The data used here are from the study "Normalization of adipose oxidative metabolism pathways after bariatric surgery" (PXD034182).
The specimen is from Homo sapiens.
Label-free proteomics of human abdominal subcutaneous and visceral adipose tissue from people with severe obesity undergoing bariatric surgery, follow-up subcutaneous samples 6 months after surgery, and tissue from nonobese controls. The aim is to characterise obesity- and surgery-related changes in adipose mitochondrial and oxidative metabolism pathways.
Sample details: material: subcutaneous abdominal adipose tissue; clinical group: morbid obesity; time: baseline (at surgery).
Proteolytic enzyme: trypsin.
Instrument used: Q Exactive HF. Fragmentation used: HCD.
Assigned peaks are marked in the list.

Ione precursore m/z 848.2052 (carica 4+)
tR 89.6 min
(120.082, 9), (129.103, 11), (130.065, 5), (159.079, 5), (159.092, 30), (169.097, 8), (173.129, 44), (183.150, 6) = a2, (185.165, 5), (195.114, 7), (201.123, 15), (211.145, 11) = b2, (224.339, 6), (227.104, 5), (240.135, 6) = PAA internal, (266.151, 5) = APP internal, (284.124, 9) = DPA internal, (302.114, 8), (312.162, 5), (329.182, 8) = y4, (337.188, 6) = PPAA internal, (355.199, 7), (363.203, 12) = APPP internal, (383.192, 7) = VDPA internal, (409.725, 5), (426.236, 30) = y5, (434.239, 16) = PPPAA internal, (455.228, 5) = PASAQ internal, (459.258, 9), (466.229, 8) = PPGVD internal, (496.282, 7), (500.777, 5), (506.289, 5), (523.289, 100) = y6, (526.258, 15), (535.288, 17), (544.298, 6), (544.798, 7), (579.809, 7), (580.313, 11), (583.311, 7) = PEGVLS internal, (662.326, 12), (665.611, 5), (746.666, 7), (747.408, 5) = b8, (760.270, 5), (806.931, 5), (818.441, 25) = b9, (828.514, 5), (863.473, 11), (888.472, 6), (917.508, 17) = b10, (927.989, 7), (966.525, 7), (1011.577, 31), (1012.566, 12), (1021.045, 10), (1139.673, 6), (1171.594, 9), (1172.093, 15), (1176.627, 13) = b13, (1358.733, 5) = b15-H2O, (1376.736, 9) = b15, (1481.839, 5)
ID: LPPGVDPAAVTSALSPEGVLSIQAAPASAQAPPPAAA (prob. 90%)
Formula: C151H245N39O49
Theoretical neutral mass: 3388.7878 Da
Precursor mass error: +1.1 ppm
Explained intensity: 42%
Species: Homo sapiens
Specificity: one end was not made by the enzyme